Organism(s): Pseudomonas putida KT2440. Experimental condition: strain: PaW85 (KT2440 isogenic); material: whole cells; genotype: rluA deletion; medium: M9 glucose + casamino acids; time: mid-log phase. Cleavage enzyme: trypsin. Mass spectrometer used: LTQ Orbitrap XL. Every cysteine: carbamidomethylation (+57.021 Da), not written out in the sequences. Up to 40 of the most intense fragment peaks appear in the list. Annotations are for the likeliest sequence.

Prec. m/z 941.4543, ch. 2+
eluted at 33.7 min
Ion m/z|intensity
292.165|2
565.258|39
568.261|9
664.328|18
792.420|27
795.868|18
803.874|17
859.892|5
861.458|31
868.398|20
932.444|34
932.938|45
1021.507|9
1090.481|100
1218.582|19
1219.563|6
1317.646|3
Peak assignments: y4 = 568.261; y9 = 1090.481; y10 = 1218.582; y11 = 1317.646; y14^2 = 795.868; b2 = 292.165; b5 = 565.258; b6 = 664.328; b7 = 792.420; b14^2 = 803.874; b15^2 = 868.398; b15-17^2 = 859.892; parent-18^2 = 932.444; parent-17^2 = 932.938
First choice: YKGTDVKPSSNHYEEK
Confidence: highly likely
Modifications: none
Chemical formula: C82H124N22O29
Monoisotopic mass: 1880.8905 Da
Error: +1.9 ppm
Backbone bonds with an ion: 7 of 15
Species: Pseudomonas putida
Neutral mass: 1880.894 Da